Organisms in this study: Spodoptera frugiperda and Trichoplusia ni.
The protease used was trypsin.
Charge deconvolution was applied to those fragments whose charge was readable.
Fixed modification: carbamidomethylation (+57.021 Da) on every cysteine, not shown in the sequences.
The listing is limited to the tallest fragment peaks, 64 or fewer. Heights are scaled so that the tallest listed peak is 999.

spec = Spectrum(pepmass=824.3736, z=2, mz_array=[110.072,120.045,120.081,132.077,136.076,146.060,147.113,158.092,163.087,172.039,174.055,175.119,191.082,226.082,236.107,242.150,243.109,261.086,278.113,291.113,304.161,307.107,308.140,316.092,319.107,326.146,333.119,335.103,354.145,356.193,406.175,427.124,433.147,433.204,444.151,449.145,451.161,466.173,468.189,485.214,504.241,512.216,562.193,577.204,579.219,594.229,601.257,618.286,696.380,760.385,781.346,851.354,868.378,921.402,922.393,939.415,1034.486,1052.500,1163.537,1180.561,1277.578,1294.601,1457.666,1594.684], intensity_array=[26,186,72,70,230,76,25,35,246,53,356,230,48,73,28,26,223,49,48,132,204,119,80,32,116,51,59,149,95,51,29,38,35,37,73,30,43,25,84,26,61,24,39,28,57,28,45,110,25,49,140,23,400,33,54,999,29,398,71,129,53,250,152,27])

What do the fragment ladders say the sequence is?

The neutral mass of the precursor (m/z 824.3736, 2+) is 1646.733 Da.

The y ions, taken from the C-terminus, build up from water plus a proton (19.018):
y1 175.119: +156.101 = R
y2 304.161: +129.042 = E
y3 433.204: +129.043 = E
y4 504.241: +71.037 = A
y5 618.286: +114.045 = N
y6 781.346: +163.060 = Y
y7 868.378: +87.032 = S
y8 939.415: +71.037 = A
y9 1052.500: +113.085 = L/I
y10 1180.561: +128.061 = Q
y11 1294.601: +114.040 = N
y12 1457.666: +163.065 = Y
Between the last y ion and the whole peptide (MH+): 190.07 = W(+3.99)

With a proton (1.007) as the starting point, the b ladder from the N-terminus reads:
b(n) 354.145: +353.138 = residues not identified by this step
b(n) 468.189: +114.044 = N

The matching peptide is W[Trp->Kynurenin]YNQIASYNAEER; 1646.732 Da is its calculated mass. Note that the steps do not separate L from I.

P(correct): 90%
Peak identities: 136.076 Y immonium, 158.092 y1-NH3, 163.087 a1, 175.119 y1, 242.150 internal QI, 243.109 internal NQ, 278.113 internal YN, 304.161 y2, 326.146 a2, 354.145 b2, 356.193 internal NQI, 406.175 internal YNQ, 433.204 y3, 451.161 b3-NH3, 468.189 b3, 504.241 y4, 579.219 b4-NH3, 601.257 y5-NH3, 618.286 y5, 781.346 y6, 851.354 y7-NH3, 868.378 y7, 921.402 y8-H2O, 922.393 y8-NH3, 939.415 y8, 1034.486 y9-H2O, 1052.500 y9, 1163.537 y10-NH3, 1180.561 y10, 1277.578 y11-NH3, 1294.601 y11, 1457.666 y12